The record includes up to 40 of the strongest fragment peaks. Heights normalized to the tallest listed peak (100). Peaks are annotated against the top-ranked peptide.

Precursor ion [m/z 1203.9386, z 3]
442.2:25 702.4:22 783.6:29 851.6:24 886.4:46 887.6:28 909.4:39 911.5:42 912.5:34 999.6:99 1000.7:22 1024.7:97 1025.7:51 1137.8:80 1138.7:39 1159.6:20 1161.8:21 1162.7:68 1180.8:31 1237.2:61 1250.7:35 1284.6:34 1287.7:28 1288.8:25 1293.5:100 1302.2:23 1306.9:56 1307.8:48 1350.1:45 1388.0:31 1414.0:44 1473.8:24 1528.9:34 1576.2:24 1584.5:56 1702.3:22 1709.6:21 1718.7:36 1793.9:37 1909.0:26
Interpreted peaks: y7 783.6 | y8 +Q 911.5 | y9 +L 1024.7 | y10 +L 1137.8 | y11 +L 1250.7 | y12 +H 1388.0 | y16++ 909.4 | y20++ 1161.8 | b5 702.4 | b7 +LA 886.4 | b8 +I 999.6 | b9 +C[Carbamidomethyl] 1159.6 | b10 +Q 1287.7 | b11 +W 1473.8 | b19++ 1180.8 | b20++ +L 1237.2 | b21++ +L 1293.5 | b22++ +L 1350.1 | b23++ +Q 1414.0 | b29++ 1718.7 | b21-H2O++ 1284.6 | b29-H2O++ 1709.6 | y4 or b2-H2O 442.2 | y28++ or b26-H2O++ 1576.2 | b7 iso1 887.6 | b8 iso1 1000.7 | y9 iso1 1025.7 | y10 iso1 1138.7 | b10 iso1 1288.8
Peptide: [TMT6plex]-ETGANLAIC[Carbamidomethyl]QWGFDDEAN[Deamidated]HLLLQNNLPAVR
How sure: about even
Close rivals: [TMT6plex]-ETGANLAIC[Carbamidomethyl]Q[Deamidated]WGFDDEANHLLLQNNLPAVR - less likely
The fragments leave the site open.

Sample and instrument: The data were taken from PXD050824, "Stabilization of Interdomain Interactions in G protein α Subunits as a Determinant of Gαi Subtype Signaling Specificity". Sample organism: Homo sapiens. The peptides come from proteins digested with trypsin. Run on Orbitrap Fusion, fragmented with CID. Fragment tolerance: 0.5 m/z.